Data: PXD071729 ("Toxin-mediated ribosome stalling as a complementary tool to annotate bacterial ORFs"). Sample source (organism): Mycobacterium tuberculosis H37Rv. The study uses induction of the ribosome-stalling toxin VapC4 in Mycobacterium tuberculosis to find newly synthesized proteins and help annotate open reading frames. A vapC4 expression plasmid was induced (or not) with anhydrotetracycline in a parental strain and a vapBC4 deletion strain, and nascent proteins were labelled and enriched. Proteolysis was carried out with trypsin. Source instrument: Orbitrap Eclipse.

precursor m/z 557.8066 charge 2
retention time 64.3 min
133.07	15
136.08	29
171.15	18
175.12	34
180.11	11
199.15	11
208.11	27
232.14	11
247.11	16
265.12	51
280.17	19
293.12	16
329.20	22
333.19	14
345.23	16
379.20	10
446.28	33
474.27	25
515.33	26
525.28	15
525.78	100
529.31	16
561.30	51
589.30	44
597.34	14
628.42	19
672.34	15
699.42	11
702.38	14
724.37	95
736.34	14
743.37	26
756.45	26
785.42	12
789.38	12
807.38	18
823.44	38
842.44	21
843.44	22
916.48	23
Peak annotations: [(175.12, "y1 +R"), (232.14, "y2 +G"), (329.20, "y3 +P"), (529.31, "y5 +SI"), (699.42, "y7 +GI"), (916.48, "y9 +C(+57.02)G"), (199.15, "b2 +VV"), (171.15, "a2")]
Likeliest peptide: VVC(+57.02)GGISIPGR - 90%
Elemental formula: C47H83N15O14S
Mass error: +2.0 ppm
Bond coverage: 6 of 10
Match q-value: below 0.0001
Protein match: D-amino-acid oxidase (dao, P9WP27)
Protein's organism: Mycobacterium tuberculosis
Precursor neutral mass: 1113.599 Da
Residues the ladder does not order: C3-G4, G5-I6, S7-I8
Probable co-eluting peptide: EYVYDLTGR, charge 2, m/z 558.27; its peaks: b2 293.12, y3 333.19, y4 446.28, y5 561.30, y6 724.37, y7 823.44